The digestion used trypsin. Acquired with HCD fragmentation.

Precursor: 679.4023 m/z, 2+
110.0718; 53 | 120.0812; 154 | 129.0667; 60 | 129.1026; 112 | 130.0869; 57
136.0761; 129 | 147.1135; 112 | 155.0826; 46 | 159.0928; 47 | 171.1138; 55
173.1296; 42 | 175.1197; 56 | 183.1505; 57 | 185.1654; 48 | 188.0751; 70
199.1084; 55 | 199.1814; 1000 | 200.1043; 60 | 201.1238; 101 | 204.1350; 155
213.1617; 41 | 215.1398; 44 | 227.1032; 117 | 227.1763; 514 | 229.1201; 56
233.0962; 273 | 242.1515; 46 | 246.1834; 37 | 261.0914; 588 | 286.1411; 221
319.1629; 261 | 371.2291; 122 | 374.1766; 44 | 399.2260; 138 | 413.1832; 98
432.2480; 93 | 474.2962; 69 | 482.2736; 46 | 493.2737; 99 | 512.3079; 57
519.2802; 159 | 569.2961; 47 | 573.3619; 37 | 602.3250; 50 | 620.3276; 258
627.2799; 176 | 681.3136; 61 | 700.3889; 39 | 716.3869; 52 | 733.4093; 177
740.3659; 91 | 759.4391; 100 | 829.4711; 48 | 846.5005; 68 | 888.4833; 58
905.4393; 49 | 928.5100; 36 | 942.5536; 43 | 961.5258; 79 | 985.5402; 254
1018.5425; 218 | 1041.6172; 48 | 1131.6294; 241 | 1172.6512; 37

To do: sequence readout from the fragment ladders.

Charge 2+ and m/z 679.4023 put the neutral mass of the precursor at 1356.790 Da.

y series, read from the C-terminus, beginning at water plus a proton (19.018):
y1 147.1135: +128.0957 = K
y2 204.1350: +57.0215 = G
y3 319.1629: +115.0279 = possibly D
y4 432.2480: +113.0851 = L/I
y5 519.2802: +87.0322 = S
y6 620.3276: +101.0474 = T
y7 733.4093: +113.0817 = L/I
y8 846.5005: +113.0912 = L/I
y9 961.5258: +115.0253 = D
y10 1018.5425: +57.0167 = G
y11 1131.6294: +113.0869 = L/I
Last y -> MH+ (whole peptide): 226.17 = possibly L/I + L/I

b series | from N-terminus | start H+ (1.007):
b2 227.1763: +226.1690 = possibly L/I + L/I
b ion 512.3079: +285.1316 = a mass that would fit E + R, or V + W

The steps fix (226.1690 Da)LGDLLTSL(115.0279 Da)GK, where a mass stands for residues that they leave open. Mass does not tell L from I, so L stands for either.

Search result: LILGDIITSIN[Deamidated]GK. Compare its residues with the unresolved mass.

226.1690: LI, 226.168 by calculation
115.0279: N[Deamidated], 115.027 by calculation
Total: 1356.786 Da calculated, 1356.790 Da from the precursor.

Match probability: 0.99
Peaks accounted for: y1-H2O at 129.1026; y1-NH3 at 130.0869; y1 at 147.1135; int LG at 171.1138; int SI-CO at 173.1296; a2 at 199.1814; int SI at 201.1238; y2 at 204.1350; int IT at 215.1398; b2 at 227.1763; int DI at 229.1201; int LGD at 286.1411; y3 at 319.1629; int ILGD at 399.2260; y4 at 432.2480; b5 at 512.3079; y5 at 519.2802; y6 at 620.3276; y7-NH3 at 716.3869; y7 at 733.4093; y8-NH3 at 829.4711; y8 at 846.5005; y9 at 961.5258; y10 at 1018.5425; y11 at 1131.6294